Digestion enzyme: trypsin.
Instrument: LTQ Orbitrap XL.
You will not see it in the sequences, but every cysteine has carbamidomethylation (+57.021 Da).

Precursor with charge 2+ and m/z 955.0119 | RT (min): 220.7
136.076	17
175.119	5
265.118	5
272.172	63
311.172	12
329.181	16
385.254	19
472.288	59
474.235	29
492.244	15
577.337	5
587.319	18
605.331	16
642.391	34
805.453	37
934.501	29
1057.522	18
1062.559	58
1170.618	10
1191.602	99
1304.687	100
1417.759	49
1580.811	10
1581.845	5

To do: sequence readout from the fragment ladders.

The precursor has m/z 955.0119 and charge 2+, which gives a neutral mass of 1908.009 Da.

y ladder (C-terminus first), start = water + proton (19.018):
y1 175.119: +156.101 = R
y2 272.172: +97.053 = P
y3 385.254: +113.082 = L/I
y4 472.288: +87.034 = S
y6 642.391: +170.103 = a gap, perhaps A + V, or G + L/I
y7 805.453: +163.062 = Y
y8 934.501: +129.048 = E
y9 1062.559: +128.058 = Q
y10 1191.602: +129.043 = E
y11 1304.687: +113.085 = L/I
y12 1417.759: +113.072 = L/I
y13 1580.811: +163.052 = Y
The gap from the last y ion to the whole peptide (MH+) is 328.21, which corresponds to a gap, left open

b series, N-terminal end first, starting from the mass of a proton (1.007):
b ion 329.181: +328.174 = a gap, left open
b ion 492.244: +163.063 = Y
b ion 605.331: +113.087 = L/I

Partial sequence: [328.174 Da]YLLEQEY[170.103 Da]SLPR. Each L may be isoleucine.

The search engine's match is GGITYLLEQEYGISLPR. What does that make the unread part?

328.174: GGIT, 328.175 by calculation
170.103: GI, 170.106 by calculation
Calculated mass 1907.999 Da; observed 1908.009 Da.

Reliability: highly likely, 90%
Interpreted peaks: imm. Y (136.08) | y1 (175.12) | int. TY (265.12) | y2 (272.17) | b4-H2O (311.17) | b4 (329.18) | y3 (385.25) | y4 (472.29) | b5-H2O (474.24) | b5 (492.24) | a6 (577.34) | b6-H2O (587.32) | b6 (605.33) | y6 (642.39) | y7 (805.45) | y8 (934.50) | y9 (1062.56) | y10 (1191.60) | y11 (1304.69) | y12 (1417.76) | y13 (1580.81)